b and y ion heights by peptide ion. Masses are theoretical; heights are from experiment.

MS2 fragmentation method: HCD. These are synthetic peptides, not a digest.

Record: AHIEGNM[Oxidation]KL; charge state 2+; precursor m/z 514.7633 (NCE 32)
209.103 , 100 b2; 820.423 , 26 y7; 322.187 , 23 b3; 479.245 , 17 y8++; 707.339 , 17 y6; 622.294 , 12 b6; 260.197 , 10 y2; 578.297 , 9 y5; 769.330 , 7 b7; 451.230 , 5 b4;
508.251 , 3 b5; 132.102 , 2 y1; 407.232 , 2 y3

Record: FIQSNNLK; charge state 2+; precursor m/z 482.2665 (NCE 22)
703.373 , 100 y6; 261.160 , 33 b2; 575.315 , 28 y5; 352.190 , 12 y6++; 389.218 , 8 b3; 408.732 , 8 y7++; 816.457 , 5 y7; 488.283 , 3 y4; 147.113 , 2 y1

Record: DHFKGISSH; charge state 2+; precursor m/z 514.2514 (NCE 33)
253.093 , 100 b2; 156.077 , 96 y1; 775.410 , 37 y7; 628.341 , 30 y6; 400.162 , 27 b3; 456.738 , 26 y8++; 500.246 , 26 y5; 330.141 , 22 y3; 243.109 , 18 y2; 698.362 , 8 b6;
872.426 , 7 b8

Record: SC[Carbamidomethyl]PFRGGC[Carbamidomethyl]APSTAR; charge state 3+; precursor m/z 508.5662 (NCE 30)
638.814 , 100 y12++; 248.070 , 12 b2; 531.289 , 11 y5; 266.148 , 5 y5++; 175.119 , 3 y1; 434.236 , 3 y4; 590.288 , 3 y11++; 602.326 , 2 y6; 876.399 , 2 y9

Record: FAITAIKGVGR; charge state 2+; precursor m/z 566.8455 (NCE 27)
801.494 , 100 y8; 457.793 , 83 y9++; 700.446 , 57 y7; 401.251 , 51 y8++; 629.409 , 49 y6; 388.230 , 48 y4; 516.325 , 47 y5; 219.113 , 44 b2; 802.482 , 39 b8; 493.311 , 36 y10++;
914.578 , 33 y9; 504.282 , 26 b5; 332.197 , 16 b3; 401.745 , 15 b8++; 433.245 , 13 b4; 617.366 , 13 b6; 175.119 , 11 y1; 232.140 , 10 y2; 350.727 , 8 y7++; 901.551 , 5 b9;
958.572 , 4 b10; 985.615 , 4 y10; 331.209 , 3 y3

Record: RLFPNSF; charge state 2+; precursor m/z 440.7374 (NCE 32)
417.261 , 100 b3; 628.357 , 54 b5; 166.086 , 36 y1; 253.118 , 18 y2; 715.389 , 14 b6; 270.192 , 13 b2; 514.314 , 4 b4; 464.214 , 2 y4; 358.198 , 1 b6++

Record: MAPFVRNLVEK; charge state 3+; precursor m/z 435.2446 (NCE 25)
551.324 , 100 y9++; 586.843 , 27 y10++; 203.085 , 12 b2; 502.798 , 6 y8++; 147.113 , 4 y1; 276.155 , 3 y2; 429.264 , 3 y7++

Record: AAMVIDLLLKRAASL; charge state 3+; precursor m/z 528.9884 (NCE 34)
606.887 , 100 y11++; 656.422 , 83 y12++; 721.942 , 58 y13++; 758.488 , 50 y7; 550.345 , 39 y10++; 871.572 , 36 y8; 645.404 , 33 y6; 1099.683 , 33 y10; 143.081 , 31 b2; 492.832 , 31 y9++;
132.102 , 19 y1; 517.309 , 17 y5; 757.460 , 16 y14++; 984.656 , 14 y9; 1212.767 , 13 y11; 274.122 , 12 b3; 436.290 , 9 y8++; 219.134 , 6 y2; 612.878 , 4 b11++; 379.748 , 2 y7++

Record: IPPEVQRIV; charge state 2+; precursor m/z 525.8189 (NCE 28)
469.277 , 100 y8++; 840.494 , 56 y7; 420.751 , 12 y7++; 211.144 , 11 b2; 614.398 , 3 y5; 743.441 , 3 y6; 937.547 , 3 y8; 515.330 , 1 y4

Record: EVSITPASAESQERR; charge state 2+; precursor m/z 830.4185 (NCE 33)
565.781 , 100 y10++; 765.897 , 100 y14++; 1130.555 , 100 y10; 175.119 , 75 y1; 316.150 , 50 b3; 331.220 , 50 y2; 616.305 , 50 y11++; 716.363 , 50 y13++; 229.118 , 25 b2; 675.353 , 25 y5;
1231.603 , 25 y11